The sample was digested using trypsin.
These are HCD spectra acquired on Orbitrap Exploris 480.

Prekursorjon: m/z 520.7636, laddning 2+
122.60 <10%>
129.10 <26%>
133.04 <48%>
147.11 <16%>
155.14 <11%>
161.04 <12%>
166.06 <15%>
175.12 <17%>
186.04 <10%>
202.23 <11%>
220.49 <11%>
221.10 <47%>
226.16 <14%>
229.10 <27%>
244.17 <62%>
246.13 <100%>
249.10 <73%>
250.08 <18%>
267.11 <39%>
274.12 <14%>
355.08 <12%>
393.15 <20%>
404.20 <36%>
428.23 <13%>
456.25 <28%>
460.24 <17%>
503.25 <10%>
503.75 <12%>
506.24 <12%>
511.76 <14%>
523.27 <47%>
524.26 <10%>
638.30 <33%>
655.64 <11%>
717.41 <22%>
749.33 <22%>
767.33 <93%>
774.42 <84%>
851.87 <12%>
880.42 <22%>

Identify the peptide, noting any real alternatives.
EHGSIIC(+57.02)PK
Match confidence: 99%

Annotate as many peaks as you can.
- 774.42: y7
- 249.10: b2-H2O
- 244.17: y2
- 133.04: imm C(cam)
- 267.11: b2
- 404.20: y3
- 456.25: y8 2+
- 129.10: y1-H2O
- 717.41: y6
- 393.15: b4-H2O
- 147.11: y1
- 226.16: y2-H2O
- 511.76: prec-H2O 2+
- 506.24: b5-H2O